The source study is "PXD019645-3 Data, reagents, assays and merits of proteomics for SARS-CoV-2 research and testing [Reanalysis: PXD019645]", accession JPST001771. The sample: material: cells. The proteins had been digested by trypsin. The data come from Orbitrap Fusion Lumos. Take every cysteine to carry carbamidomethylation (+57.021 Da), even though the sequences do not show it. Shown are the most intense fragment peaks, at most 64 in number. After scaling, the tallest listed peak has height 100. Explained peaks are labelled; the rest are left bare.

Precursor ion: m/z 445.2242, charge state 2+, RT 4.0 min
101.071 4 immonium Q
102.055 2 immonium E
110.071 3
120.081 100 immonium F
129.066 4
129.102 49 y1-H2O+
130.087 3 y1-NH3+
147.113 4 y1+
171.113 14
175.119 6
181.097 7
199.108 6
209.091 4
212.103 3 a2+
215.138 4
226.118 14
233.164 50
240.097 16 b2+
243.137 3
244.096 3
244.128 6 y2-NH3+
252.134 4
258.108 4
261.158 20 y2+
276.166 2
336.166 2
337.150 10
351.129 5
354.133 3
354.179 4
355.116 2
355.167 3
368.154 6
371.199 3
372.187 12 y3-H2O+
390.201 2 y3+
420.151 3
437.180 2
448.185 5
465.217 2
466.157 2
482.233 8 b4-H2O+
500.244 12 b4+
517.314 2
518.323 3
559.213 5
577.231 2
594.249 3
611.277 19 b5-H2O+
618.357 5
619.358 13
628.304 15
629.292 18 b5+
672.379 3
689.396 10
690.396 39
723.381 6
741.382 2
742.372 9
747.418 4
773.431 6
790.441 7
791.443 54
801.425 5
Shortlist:
1) (-17.03)-QQIFENK: good, 90%
Formula: C40H60N10O13
Intensity explained: 43%
Backbone bonds with an ion: 4 of 6
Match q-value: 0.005
Residues whose order the peaks leave open: Q1-Q2, I3-F4